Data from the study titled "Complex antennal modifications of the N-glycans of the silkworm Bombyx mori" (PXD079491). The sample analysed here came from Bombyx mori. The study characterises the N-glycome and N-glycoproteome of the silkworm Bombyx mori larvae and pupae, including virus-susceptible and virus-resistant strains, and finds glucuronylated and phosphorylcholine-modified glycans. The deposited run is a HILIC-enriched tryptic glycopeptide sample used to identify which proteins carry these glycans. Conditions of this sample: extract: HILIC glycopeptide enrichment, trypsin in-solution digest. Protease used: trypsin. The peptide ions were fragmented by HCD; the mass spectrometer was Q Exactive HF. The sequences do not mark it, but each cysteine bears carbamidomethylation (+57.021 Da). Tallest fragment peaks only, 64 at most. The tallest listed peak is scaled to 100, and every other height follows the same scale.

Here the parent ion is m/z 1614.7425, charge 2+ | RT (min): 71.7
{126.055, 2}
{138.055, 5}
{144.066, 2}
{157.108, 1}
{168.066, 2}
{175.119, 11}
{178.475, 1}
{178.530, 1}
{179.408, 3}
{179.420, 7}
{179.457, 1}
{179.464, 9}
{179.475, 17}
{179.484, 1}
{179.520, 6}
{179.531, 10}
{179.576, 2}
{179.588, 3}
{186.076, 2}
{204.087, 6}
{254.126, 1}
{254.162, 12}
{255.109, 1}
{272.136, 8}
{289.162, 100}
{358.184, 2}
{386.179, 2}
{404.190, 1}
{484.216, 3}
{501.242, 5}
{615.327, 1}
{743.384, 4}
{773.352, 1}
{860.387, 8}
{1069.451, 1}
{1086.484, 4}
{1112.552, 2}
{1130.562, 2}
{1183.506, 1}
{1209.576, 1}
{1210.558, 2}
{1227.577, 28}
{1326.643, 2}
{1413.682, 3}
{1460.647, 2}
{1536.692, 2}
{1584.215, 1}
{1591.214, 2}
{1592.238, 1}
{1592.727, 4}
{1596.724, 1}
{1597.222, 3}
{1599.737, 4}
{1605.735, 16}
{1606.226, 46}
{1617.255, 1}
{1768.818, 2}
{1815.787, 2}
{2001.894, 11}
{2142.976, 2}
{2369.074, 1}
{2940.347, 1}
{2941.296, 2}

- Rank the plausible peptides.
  {"RPPYTQPGSQDVSPGGGSPYNPESGSQPN(deam)NR": "99%"}

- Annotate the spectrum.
  157.108: y1-H2O, 175.119: y1, 254.162: b2, 272.136: y2-NH3, 289.162: y2, 386.179: y3-H2O, 404.190: y3, 484.216: y4-NH3, 501.242: y4, 615.327: b5, 743.384: b6, 773.352: y7, 860.387: y8, 1069.451: y10-NH3, 1086.484: y10, 1112.552: b10, 1183.506: y11-NH3, 1209.576: b11-H2O, 1210.558: b11-NH3, 1227.577: b11, 1326.643: b12, 1413.682: b13, 1460.647: y13, 1536.692: y30++, 1605.735: p-H2O++, 1606.226: p-NH3++, 1768.818: b18, 1815.787: y18, 2001.894: y20, 2142.976: b21, 2369.074: b23

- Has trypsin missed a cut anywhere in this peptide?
  There are none.

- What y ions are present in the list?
  y1, y2, y3, y4, y7, y8, y10, y13, y18, y20 and y30.